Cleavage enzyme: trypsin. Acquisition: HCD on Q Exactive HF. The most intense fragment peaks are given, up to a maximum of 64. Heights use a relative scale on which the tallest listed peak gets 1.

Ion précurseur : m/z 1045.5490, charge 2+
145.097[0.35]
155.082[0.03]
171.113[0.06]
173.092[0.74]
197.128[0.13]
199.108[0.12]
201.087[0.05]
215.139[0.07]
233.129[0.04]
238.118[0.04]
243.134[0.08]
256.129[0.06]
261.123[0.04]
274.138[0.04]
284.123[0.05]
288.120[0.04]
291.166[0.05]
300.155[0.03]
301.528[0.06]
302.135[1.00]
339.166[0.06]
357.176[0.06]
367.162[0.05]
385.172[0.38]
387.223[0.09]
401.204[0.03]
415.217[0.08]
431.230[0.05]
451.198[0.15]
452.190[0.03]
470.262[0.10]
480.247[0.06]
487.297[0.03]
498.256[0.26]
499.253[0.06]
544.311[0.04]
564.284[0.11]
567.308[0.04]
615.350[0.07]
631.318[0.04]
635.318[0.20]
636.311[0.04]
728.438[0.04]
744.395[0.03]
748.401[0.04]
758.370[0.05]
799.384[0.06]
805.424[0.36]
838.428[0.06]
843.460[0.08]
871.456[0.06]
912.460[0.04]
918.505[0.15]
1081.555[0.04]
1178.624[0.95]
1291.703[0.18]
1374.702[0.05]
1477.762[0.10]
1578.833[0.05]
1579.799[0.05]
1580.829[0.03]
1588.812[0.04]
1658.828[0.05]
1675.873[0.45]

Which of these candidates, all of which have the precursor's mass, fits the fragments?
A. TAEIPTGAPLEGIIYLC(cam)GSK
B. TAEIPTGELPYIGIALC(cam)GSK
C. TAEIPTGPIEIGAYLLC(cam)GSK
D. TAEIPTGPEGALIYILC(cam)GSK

The peptide is TAEIPTGELPYIGIALC(cam)GSK (B).

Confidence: 99%
Peaks accounted for:
302.135 b3
1178.624 y11
173.092 b2
1675.873 y16
385.172 int. PTGE
805.424 y8
145.097 a2
498.256 int. PTGEL
635.318 y6
1291.703 y12
918.505 y9
451.198 y4
199.108 int. PT
564.284 y5
1477.762 y14
387.223 a4
243.134 int. EI
415.217 b4
615.350 int. PYIGIA
215.139 int. EI-CO
799.384 b8
256.129 int. PTG
171.113 int. IG
291.166 y3
201.087 int. AE
1658.828 y16-NH3
284.123 b3-H2O
1578.833 y15
431.230 int. PYIG
748.401 y7
238.118 int. PTG-H2O
544.311 int. PYIGI
274.138 a3
261.123 int. PY
288.120 int. TGE
233.129 int. PY-CO
912.460 b9
300.155 int. GEL
401.204 int. TGEL
155.082 b2-H2O